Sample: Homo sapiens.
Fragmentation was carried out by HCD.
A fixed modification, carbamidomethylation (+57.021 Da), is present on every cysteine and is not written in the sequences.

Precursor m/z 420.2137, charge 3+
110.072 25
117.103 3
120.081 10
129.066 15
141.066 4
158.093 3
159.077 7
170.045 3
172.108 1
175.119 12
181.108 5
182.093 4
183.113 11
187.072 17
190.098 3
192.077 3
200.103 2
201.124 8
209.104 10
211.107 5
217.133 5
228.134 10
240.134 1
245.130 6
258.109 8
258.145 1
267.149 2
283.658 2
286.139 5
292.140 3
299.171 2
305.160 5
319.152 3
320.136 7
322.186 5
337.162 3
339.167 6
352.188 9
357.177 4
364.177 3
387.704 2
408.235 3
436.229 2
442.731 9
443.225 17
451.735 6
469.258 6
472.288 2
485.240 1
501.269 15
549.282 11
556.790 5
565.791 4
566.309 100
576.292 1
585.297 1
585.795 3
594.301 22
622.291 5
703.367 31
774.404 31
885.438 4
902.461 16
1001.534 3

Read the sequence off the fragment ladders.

Neutral mass 1257.619 Da (precursor m/z 420.2137, 3+).

Reading the y ions from the C-terminus, with water plus a proton (19.018) as the start:
y1 175.119: +156.101 = R
y2 322.186: +147.067 = F
y3 469.258: +147.072 = F
y4 566.309: +97.051 = P
y5 703.367: +137.058 = H
y6 774.404: +71.037 = A
y7 902.461: +128.057 = Q
y8 1001.534: +99.073 = V
From the end of the y ladder to the whole peptide (MH+): 257.09 = a gap that may be C(+57.02) + P, or E + Q (this step gives no order)

b series, read from the N-terminus, starting from a proton (1.007):
b? 129.066: +128.059 = a gap that may be Q, or A + G (this step gives no order)
b? 258.109: +129.043 = E
b? 357.177: +99.068 = V
b? 485.240: +128.063 = Q

Reading, N- to C-terminus: <gap 128.059>EVQAHPFFR (unresolved stretches are given as masses).

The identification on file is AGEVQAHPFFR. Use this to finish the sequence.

Gap 128.059 -> AG (128.059)
Peptide mass: 1257.625 Da (calculated).

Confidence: 0.99
Peak annotations: {"566.309": "y_4", "774.404": "y_6", "703.367": "y_5", "110.072": "immonium H", "594.301": "y_10^2+", "187.072": "internal GE", "443.225": "y_7-17^2+", "902.461": "y_7", "501.269": "y_8^2+", "129.066": "b_2", "175.119": "y_1", "549.282": "y_4-17", "228.134": "internal VQ", "209.104": "internal AH", "120.081": "immonium F", "352.188": "y_5^2+", "258.109": "b_3", "159.077": "internal GE-28", "339.167": "b_4-18", "469.258": "y_3", "245.130": "internal PF", "451.735": "y_7^2+", "181.108": "internal AH-28", "217.133": "internal PF-28", "286.139": "internal GEV", "305.160": "y_2-17", "322.186": "y_2", "556.790": "y_9-18^2+", "565.791": "y_9^2+", "885.438": "y_7-17", "357.177": "b_4", "337.162": "internal QAH", "1001.534": "y_8", "585.795": "y_10-17^2+", "158.093": "y_1-17", "200.103": "internal QA", "436.229": "internal VQAH", "299.171": "internal VQA", "283.658": "y_4^2+", "387.704": "y_6^2+", "585.297": "y_10-18^2+", "172.108": "internal QA-28", "485.240": "b_5"}